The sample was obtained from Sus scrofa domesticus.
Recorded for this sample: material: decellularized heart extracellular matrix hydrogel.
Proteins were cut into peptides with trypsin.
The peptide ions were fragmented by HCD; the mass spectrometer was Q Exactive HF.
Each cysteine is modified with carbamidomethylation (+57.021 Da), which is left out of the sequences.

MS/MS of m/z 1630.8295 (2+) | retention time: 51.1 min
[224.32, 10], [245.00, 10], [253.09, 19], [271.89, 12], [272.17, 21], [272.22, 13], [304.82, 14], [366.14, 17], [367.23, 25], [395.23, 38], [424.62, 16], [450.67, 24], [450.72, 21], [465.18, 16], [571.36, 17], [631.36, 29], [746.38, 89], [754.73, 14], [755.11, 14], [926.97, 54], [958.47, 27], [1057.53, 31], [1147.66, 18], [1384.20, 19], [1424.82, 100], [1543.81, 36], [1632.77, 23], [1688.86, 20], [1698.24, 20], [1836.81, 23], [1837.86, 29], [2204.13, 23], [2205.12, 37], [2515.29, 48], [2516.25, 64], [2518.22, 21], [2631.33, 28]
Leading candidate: (pyro)-QVALVHDPDVGPAYEFDGISGVGQAALSLVPR
Confidence: good, 90%
Formula: C147H226N38O46
Explained intensity: 56%
Neutral mass: 3259.644 Da
Ions assigned:
  272.17 y2
  571.36 y5
  1424.82 y15
  2204.13 y22
  2515.29 y25
  1384.20 y27^2
  395.23 b4
  631.36 b6
  746.38 b7
  958.47 b9
  1057.53 b10
  1836.81 b17
  1543.81 b31^2
  367.23 a4
  253.09 int(HD)
  2205.12 y22 13C